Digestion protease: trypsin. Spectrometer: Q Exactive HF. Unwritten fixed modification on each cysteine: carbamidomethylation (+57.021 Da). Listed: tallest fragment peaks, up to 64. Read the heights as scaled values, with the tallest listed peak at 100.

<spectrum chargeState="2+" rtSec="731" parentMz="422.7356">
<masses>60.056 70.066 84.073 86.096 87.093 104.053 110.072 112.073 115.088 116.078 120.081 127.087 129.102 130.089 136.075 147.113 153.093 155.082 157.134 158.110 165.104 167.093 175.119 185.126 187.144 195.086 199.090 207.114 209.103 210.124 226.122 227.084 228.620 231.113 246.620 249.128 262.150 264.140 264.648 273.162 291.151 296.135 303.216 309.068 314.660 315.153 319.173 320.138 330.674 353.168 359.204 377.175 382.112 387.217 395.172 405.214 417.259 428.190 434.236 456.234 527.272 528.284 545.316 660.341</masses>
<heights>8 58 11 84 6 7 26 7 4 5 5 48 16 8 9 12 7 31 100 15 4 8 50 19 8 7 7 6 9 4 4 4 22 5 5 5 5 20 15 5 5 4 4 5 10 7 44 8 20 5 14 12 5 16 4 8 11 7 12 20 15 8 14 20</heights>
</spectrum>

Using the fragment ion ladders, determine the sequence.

Given a precursor m/z of 422.7356 and a charge of 2+, the neutral mass equals 843.457 Da.

y ions read from the C-terminal end; the starting point is water plus a proton (19.018):
y1 175.119: +156.101 = R
y2 303.216: +128.097 = K
y3 417.259: +114.043 = N
y4 545.316: +128.057 = Q
y5 660.341: +115.025 = D
Spacing between the final y ion and MH+: 184.12 = a gap that could be A + L/I

Sequence with mass gaps: [184.12]DQNKR.

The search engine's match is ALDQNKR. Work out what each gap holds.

AL weighs 184.121, for the gap of 184.12.
Whole peptide: calculated 843.456 Da, measured 843.457.

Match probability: 99%
Fragment annotation:
m/z 86.10: imm L/I
m/z 157.13: a(2)
m/z 175.12: y(1)
m/z 185.13: b(2)
m/z 264.65: y(4)-NH3++
m/z 273.16: y(4)++
m/z 303.22: y(2)
m/z 330.67: y(5)++
m/z 387.22: y(6)++
m/z 417.26: y(3)
m/z 528.28: y(4)-NH3
m/z 545.32: y(4)
m/z 660.34: y(5)